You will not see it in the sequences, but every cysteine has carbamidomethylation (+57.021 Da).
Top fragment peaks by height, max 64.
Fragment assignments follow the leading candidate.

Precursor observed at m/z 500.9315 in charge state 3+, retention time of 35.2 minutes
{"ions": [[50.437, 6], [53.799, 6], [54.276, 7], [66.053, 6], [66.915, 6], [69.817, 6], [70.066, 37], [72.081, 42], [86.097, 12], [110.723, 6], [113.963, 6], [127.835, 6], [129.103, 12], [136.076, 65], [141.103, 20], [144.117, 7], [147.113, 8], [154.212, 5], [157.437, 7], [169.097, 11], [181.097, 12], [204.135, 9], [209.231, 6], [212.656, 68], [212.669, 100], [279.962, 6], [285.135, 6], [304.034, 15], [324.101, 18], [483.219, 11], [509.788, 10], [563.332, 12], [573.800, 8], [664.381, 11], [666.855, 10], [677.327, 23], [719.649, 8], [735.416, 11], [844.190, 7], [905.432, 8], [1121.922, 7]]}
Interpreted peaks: [(70.066, "immonium P"), (72.081, "immonium V"), (129.103, "y1-H2O"), (136.076, "immonium Y"), (141.103, "a2"), (147.113, "y1"), (169.097, "b2"), (483.219, "b5"), (509.788, "y9++"), (563.332, "y4"), (664.381, "y5"), (666.855, "y12++"), (735.416, "y6")]
Putative IDs:
- APEANPSVATYRPK [90%]
Calculated monoisotopic mass: 1499.7732 Da
Mass error: -0.4 ppm
Share of listed intensity explained: 40%
Bond coverage: 6 of 13
Organism: Cryptococcus neoformans
Order not shown by the fragments: A1-P2, E3-N5, P6-V8, Y11-P13

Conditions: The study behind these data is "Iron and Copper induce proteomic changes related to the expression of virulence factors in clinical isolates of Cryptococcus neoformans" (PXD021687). The sample analysed here came from Cryptococcus neoformans VNI. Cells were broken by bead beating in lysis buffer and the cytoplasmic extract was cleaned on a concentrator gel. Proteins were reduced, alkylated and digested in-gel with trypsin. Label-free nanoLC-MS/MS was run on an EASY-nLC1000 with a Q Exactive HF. Sample details: strain: clinical isolate 2807 (VNI); material: cytoplasmic protein extract of yeast cells; medium: minimal medium. Proteins were subjected to digestion with trypsin. The mass spectrometer used for acquisition was Q Exactive HF.